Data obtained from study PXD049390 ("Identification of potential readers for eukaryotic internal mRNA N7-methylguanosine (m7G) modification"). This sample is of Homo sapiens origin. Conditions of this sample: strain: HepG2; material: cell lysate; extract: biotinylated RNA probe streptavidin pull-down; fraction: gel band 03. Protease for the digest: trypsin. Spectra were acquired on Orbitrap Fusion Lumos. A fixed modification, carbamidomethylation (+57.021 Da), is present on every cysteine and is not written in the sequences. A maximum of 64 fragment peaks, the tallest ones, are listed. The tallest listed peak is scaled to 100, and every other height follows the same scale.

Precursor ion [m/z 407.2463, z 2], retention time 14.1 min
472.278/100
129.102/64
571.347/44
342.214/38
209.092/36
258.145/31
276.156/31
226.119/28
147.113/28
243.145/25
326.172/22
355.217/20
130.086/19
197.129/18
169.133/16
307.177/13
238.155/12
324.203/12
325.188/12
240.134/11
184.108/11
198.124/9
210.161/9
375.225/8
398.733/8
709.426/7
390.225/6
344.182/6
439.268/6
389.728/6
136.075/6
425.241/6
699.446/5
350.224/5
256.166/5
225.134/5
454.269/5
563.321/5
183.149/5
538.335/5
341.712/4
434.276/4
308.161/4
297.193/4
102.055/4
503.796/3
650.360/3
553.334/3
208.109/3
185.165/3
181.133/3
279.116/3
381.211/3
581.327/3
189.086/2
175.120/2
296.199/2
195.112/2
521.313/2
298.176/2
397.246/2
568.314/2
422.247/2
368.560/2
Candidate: NKVPVEK (99%)
Modified residues: none; Elemental formula: C36H64N10O11; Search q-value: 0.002; Source protein: DNA topoisomerase 1 (TOP1, P11387); Residues: 539-545; Species: Homo sapiens; Specificity: one end was not made by the enzyme
Labelled peaks:
imm. E	102.06
y1-H2O	129.10
y1-NH3	130.09
y1	147.11
VP-CO internal	169.13
VP internal	197.13
b2-H2O	225.13
b2-NH3	226.12
b2	243.15
y2-H2O	258.15
y2	276.16
VPV internal	296.20
PVE-H2O internal	308.16
b3-H2O	324.20
b3-NH3	325.19
PVE internal	326.17
y6-NH3²⁺	341.71
b3	342.21
y6²⁺	350.22
y3	375.23
precursor-NH3²⁺	398.73
VPVE internal	425.24
b4	439.27
y4-H2O	454.27
y4	472.28
b5-NH3	521.31
b5	538.34
y5-H2O	553.33
y5	571.35
y6	699.45